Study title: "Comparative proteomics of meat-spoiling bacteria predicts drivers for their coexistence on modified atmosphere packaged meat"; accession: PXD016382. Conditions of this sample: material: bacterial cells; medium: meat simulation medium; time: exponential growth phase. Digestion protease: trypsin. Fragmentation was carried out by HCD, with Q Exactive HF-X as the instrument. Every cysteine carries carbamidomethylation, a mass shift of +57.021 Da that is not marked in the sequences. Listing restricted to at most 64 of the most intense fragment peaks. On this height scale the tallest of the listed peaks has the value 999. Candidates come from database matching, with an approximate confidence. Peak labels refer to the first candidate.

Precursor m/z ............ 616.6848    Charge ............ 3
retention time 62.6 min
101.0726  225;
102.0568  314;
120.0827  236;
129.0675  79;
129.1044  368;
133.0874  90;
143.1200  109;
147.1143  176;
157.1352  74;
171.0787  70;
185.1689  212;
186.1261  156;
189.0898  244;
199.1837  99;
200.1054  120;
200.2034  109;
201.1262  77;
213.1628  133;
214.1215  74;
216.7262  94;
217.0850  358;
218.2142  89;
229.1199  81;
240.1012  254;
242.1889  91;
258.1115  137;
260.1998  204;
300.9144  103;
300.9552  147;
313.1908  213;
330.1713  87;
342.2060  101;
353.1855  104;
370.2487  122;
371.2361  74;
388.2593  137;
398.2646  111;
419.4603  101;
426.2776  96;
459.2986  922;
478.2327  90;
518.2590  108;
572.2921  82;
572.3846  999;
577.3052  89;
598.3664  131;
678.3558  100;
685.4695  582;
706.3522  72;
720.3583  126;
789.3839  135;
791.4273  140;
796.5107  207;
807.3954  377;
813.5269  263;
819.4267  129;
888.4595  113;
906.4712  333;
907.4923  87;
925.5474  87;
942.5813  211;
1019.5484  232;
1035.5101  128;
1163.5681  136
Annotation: y1 at 147.1143, y2 at 260.1998, y3 at 388.2593, y4 at 459.2986, y5 at 572.3846, y6 at 685.4695, y7 at 813.5269, y8 at 942.5813, b2 at 217.0850, b3 at 330.1713, b6 at 720.3583, b7 at 807.3954, b8 at 906.4712, b9 at 1035.5101, b9++ at 518.2590, b10 at 1163.5681, y1-H2O at 129.1044, y2-H2O at 242.1889, y3-H2O at 370.2487, y3-NH3 at 371.2361, y7-NH3 at 796.5107, y8-NH3 at 925.5474, b7-H2O at 789.3839, b8-H2O at 888.4595, a2 at 189.0898, AQ internal at 200.1054, VE-CO internal at 201.1262, VE internal at 229.1199, EQ-H2O internal at 240.1012, EQ internal at 258.1115, IAQ internal at 313.1908, QLIA internal at 426.2776, KFDS internal at 478.2327, imm(Q) at 101.0726, imm(E) at 102.0568, imm(F) at 120.0827
First choice: SELKFDSVEQLIAQLK (99%)
Modified residues: none | Formula: C83H138N20O27 | Monoisotopic mass: 1847.0040 Da | Share of listed intensity explained: 73% | Precursor neutral mass: 1847.033 Da | Stretches of unproven order: S1-E2, K4-D6